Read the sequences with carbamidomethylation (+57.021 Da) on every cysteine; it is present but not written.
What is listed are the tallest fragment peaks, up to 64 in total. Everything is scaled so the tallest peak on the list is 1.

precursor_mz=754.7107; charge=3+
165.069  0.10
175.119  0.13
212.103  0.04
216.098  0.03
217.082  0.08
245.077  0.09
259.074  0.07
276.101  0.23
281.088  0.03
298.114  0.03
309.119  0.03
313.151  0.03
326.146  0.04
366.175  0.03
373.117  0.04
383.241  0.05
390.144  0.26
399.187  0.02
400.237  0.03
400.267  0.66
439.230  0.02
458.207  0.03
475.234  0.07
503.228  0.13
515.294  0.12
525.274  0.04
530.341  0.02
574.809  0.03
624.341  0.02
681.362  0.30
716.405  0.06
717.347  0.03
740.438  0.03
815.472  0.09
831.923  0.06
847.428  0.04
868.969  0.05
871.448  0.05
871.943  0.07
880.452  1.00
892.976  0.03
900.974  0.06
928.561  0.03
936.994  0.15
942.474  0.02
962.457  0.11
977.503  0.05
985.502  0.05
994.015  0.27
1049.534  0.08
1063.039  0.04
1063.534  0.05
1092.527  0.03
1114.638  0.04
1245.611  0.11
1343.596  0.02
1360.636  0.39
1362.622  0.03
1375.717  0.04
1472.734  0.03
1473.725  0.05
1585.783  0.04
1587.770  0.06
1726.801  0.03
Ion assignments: 175.119 [y1+] | 400.267 [y3+] | 515.294 [y4+] | 717.347 [y6+] | 977.503 [y8+] | 1092.527 [y9+] | 681.362 [y11++] | 831.923 [y14++] | 880.452 [y15++] | 936.994 [y16++] | 994.015 [y17++] | 276.101 [b2+] | 390.144 [b3+] | 503.228 [b4+] | 383.241 [y3-NH3+] | 871.448 [y15-H2O++] | 871.943 [y15-NH3++] | 985.502 [y17-NH3++] | 1049.534 [y18-NH3++] | 212.103 [b2-CH4SO+] | 259.074 [b2-NH3+] | 326.146 [b3-CH4SO+] | 373.117 [b3-NH3+] | 439.230 [b4-CH4SO+] | 475.234 [a4+] | 399.187 [internal PSVD]
Rank 1: M[Oxidation]QNIPSVDLRDFLSDDPKR - very high, 99%
Molecular formula: C96H156N28O33S
Calculated mass: 2261.1110 Da
Precursor error: -0.3 ppm
Intensity explained: 66%
Species: Flavobacterium johnsoniae
Likely co-fragmented peptide: DESQPNTLNM[Oxidation]WIVADNLRK, charge 3, m/z 754.04; its peaks: 245.077 [b2+] | 530.341 [y4+] | 716.405 [y6+] | 815.472 [y7+] | 928.561 [y8+] | 1114.638 [y9+] | 1375.717 [y11+]

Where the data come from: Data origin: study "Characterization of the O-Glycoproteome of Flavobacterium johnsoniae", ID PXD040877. Species: Flavobacterium johnsoniae UW101. Recorded for this sample: strain: UW101; extract: SDS-PAGE gel bands, trypsin digest. Protein digestion was performed with trypsin. Measured on Orbitrap Fusion Lumos.